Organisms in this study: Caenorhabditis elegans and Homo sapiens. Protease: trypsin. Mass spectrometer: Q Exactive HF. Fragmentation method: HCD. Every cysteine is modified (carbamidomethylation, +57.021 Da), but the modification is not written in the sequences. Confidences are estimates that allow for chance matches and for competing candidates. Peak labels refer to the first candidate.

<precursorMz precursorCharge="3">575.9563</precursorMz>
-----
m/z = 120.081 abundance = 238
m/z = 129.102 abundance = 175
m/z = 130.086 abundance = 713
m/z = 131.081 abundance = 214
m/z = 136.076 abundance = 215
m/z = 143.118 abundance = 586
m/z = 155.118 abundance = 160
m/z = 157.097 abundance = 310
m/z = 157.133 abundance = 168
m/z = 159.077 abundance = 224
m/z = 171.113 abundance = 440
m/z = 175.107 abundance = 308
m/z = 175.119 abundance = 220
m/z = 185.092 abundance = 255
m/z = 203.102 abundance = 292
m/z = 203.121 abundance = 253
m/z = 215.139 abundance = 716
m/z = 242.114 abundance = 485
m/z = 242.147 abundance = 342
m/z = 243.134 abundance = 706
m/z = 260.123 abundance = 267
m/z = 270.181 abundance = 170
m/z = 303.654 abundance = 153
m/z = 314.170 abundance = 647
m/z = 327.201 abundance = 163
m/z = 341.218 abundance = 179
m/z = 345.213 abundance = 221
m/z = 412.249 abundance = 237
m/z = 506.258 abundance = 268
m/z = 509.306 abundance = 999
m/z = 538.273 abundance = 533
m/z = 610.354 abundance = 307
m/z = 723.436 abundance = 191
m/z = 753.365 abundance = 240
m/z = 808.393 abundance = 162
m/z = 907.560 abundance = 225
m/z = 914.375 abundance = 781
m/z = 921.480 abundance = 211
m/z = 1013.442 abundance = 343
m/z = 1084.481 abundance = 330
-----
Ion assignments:
y1 +R 175.119
y4 +PHE 538.273
y7 +CN[Deamidated]T 914.375
y8 +V 1013.442
y9 +A 1084.481
b2 +TT 203.102
b3 +G 260.123
b2-H2O 185.092
b3-H2O 242.114
a2 175.107
GLA internal 242.147
GLV internal 270.181
GLVG internal 327.201
VGLA internal 341.218
Proposed sequence: TTGLVGLAVCN[Deamidated]TPHER
Match probability: 85%
Also possible: other, 15%
PTMs: deamidation on N11
Calculated mass: 1724.8516 Da
Matched intensity: 34%
Measured neutral mass: 1724.847 Da
Order not shown by the fragments: L4-L7, C10-T12, P13-E15